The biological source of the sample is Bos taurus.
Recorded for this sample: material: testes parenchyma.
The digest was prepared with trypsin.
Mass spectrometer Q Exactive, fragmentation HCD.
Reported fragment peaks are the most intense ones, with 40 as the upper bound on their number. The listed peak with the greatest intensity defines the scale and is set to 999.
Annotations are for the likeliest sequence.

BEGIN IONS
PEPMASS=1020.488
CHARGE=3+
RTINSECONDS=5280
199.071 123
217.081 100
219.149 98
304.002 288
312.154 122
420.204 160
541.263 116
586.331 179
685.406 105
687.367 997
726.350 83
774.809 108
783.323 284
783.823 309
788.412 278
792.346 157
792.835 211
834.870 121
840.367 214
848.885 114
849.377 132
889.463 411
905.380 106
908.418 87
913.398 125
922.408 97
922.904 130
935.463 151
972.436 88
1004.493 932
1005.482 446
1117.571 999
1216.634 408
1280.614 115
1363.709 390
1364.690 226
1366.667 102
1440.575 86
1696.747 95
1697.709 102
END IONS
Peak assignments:
1117.571  y11
687.367  y7
1004.493  y10
889.463  y9
1216.634  y12
1363.709  y13
783.823  b15-NH3²⁺
783.323  b15-H2O²⁺
788.412  y8
840.367  b16-NH3²⁺
420.204  y4
792.346  b15²⁺
922.904  b17²⁺ 13C
913.398  b17-H2O²⁺
199.071  b2-H2O
312.154  b3-H2O
541.263  internal PGLSAD
848.885  b16²⁺
217.081  b2
922.408  b17²⁺
1696.747  b16
Top hit: ESLNGDSENLSHDNALFVIDTTPGLSADK (prob. 90%)
Elemental formula: C129H203N35O51
Share of listed intensity explained: 70%
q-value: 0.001
Taxon: Bos taurus
Neutral mass: 3058.442 Da
Residues the ladder does not order: E1-S2, L3-A15, P23-L25, S26-K29